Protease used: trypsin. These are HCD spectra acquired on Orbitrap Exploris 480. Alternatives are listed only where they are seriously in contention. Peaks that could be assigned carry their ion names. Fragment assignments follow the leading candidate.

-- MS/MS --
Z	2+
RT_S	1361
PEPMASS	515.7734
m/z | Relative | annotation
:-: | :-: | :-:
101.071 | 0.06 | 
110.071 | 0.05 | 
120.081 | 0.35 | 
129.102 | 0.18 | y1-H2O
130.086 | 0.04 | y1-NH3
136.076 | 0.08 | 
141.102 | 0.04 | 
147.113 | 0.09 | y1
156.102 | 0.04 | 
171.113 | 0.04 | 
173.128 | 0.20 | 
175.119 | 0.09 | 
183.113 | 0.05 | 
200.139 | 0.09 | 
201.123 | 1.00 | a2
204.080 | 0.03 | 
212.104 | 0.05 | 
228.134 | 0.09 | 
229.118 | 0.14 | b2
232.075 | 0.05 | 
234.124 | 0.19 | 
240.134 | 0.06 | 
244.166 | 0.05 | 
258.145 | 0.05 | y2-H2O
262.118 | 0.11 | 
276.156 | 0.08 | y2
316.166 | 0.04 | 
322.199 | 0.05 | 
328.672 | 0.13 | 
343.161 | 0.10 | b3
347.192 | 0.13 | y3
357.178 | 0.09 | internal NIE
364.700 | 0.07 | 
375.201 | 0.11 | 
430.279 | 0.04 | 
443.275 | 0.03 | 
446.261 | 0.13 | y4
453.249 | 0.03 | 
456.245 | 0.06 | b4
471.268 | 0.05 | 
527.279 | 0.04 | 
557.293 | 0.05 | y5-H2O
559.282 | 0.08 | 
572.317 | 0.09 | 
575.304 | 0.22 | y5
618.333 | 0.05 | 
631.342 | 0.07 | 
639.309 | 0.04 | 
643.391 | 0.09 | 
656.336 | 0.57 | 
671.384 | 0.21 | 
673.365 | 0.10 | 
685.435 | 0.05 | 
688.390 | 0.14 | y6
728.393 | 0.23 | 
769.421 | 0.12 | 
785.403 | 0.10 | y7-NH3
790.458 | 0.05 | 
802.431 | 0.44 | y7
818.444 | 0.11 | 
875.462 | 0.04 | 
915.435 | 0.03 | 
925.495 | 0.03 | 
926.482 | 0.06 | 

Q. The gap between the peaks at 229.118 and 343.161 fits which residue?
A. A gap of 114.043 fits asparagine (N), residue mass 114.043.

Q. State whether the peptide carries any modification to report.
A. No reportable modification.

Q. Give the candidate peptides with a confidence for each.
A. DINIEVAEK
ID confidence: 99%
Looks chimeric with: TVNRTVFPNLQEK [z=3] - b4 471.27, b5 572.32, y5 631.34, b6 671.38, y6 728.39, y7 875.46